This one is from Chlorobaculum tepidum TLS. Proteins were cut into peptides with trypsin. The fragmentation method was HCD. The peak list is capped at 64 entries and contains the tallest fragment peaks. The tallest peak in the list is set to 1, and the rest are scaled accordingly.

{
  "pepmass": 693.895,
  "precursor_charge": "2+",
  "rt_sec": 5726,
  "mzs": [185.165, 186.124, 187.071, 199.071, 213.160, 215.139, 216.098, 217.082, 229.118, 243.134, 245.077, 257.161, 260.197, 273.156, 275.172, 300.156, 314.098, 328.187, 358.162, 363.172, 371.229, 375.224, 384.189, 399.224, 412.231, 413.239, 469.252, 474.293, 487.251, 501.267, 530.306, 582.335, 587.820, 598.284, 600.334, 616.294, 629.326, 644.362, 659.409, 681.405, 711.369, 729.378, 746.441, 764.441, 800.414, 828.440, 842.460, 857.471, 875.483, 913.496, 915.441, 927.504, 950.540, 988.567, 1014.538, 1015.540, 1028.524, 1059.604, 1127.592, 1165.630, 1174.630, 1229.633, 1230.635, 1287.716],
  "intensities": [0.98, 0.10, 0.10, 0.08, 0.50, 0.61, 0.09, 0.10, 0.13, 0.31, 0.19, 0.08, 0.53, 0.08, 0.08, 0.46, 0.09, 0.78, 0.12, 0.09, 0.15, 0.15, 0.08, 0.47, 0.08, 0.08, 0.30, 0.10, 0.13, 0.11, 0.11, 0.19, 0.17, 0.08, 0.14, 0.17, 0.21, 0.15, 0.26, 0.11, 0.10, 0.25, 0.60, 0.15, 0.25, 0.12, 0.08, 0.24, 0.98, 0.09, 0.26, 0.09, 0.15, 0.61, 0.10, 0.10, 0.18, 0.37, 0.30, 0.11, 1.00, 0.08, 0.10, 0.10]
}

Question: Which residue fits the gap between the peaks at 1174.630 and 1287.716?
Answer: The gap comes to 113.086. The residue that fits is leucine or isoleucine (L/I), residue mass 113.084.

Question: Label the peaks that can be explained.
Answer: 260.20: y2, 375.22: y3, 474.29: y4, 659.41: y6, 746.44: y7, 875.48: y8, 988.57: y9, 1059.60: y10, 530.31: y10^2, 1174.63: y11, 587.82: y11^2, 1287.72: y12, 644.36: y12^2, 213.16: b2, 328.19: b3, 399.22: b4, 913.50: b9, 1127.59: b11, 857.47: y8-18, 185.17: a2, 371.23: a4, 186.12: GK internal, 187.07: DA internal, 199.07: ES-18 internal, 217.08: ES internal, 229.12: LD internal, 273.16: SGK internal, 300.16: LDA internal, 413.24: LDAI internal

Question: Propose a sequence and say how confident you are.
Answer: VLDAIESGKVDLK, very strong, 99%
Looks chimeric with: LEDESAGFSQSVM(ox)VIGHQK (3+, m/z 693.33): 243.13: b2, 275.17: y2, 358.16: b3, 412.23: y3, 469.25: y4, 582.34: y5, 681.41: y6, 828.44: y7, 927.50: y8, 1014.54: y9, 1229.63: y11